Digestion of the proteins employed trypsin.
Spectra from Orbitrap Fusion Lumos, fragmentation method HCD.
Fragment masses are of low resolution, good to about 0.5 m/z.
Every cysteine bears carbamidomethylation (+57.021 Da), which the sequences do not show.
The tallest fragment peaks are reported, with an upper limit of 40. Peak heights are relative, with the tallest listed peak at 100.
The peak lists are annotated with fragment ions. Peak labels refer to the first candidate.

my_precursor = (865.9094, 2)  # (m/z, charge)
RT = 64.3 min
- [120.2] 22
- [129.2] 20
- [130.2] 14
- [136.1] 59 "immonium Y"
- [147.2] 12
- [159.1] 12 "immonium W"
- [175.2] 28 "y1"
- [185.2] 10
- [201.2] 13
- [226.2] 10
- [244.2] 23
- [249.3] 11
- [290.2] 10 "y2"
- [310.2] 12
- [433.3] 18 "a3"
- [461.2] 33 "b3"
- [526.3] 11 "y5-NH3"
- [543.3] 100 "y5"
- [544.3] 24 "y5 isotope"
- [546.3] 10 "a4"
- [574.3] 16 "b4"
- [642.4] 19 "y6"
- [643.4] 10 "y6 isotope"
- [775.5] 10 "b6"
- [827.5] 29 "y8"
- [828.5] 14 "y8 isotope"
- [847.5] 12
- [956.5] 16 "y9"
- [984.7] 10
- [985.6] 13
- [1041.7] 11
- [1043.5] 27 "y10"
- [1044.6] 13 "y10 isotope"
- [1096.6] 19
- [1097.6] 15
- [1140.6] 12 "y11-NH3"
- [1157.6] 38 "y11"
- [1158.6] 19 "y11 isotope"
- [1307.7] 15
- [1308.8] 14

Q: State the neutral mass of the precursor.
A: Mass (neutral) 1729.804 Da, computed as (m/z − 1.00728) × 2.

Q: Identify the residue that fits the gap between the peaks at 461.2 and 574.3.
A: The gap comes to 113.1. The residue that fits is leucine or isoleucine (L/I), residue mass 113.1.

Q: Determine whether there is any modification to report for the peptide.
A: Modified: yes (cyclisation to pyroglutamate on the N-terminus).

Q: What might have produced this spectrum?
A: (pyro)-QWYINSEGQVPGVDR
Match probability: 99%

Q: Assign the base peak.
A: The identity of the m/z 543.3 peak is y5: the last 5 residues (PGVDR), charge 1+.

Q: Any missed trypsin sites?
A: No missed sites.

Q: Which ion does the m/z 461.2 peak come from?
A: Peak at m/z 461.2, assigned b3: the first 3 residues (QWY), charge 1+.

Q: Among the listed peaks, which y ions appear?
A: y1, y2, y5, y6, y8, y9, y10 and y11.